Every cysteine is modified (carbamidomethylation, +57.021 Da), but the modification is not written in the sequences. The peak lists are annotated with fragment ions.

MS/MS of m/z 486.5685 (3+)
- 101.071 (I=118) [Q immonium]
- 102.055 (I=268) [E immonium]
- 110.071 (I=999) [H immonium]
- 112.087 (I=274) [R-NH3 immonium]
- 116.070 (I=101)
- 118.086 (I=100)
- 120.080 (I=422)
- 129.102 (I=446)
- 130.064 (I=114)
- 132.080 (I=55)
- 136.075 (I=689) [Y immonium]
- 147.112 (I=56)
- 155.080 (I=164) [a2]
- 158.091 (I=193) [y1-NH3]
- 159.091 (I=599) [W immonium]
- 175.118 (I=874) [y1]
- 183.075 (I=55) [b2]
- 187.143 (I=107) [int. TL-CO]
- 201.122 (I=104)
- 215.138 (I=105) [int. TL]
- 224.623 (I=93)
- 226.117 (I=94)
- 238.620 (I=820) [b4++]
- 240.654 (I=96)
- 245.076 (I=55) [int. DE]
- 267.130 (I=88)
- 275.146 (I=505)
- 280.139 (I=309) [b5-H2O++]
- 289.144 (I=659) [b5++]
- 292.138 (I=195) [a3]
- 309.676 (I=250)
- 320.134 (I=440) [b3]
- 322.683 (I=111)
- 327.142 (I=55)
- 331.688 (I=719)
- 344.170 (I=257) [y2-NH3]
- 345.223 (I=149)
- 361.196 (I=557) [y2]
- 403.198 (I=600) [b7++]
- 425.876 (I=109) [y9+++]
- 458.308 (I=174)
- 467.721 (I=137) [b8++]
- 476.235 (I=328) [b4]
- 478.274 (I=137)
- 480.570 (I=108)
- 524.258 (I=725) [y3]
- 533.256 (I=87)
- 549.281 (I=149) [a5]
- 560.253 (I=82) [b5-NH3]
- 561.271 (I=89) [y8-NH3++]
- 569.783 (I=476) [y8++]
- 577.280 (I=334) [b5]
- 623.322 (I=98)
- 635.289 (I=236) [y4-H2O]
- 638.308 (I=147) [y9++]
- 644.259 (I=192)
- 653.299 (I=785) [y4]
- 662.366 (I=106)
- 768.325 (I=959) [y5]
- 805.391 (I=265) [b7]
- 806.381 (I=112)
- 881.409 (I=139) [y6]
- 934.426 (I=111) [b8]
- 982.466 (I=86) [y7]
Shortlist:
- (pyro)-QAHRTLDEYWR: firm, 99%
Mods: cyclisation to pyroglutamate on the N-terminus
Molecular formula: C65H92N20O19
Calculated mass: 1456.6848 Da
Bonds covered: 9 of 10
Taxon: Homo sapiens
Order taken from the database: Q1-A2

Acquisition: Source organism: Homo sapiens. Urine proteins processed on an MStern blot membrane plate, digested, analysed by LC-MS/MS on a Q Exactive with a 75 min gradient in DDA mode, 4 ul injection. Conditions of this sample: material: urine; method: MStern blot, Q Exactive, 75 min gradient, DDA. How were the ions fragmented? By HCD.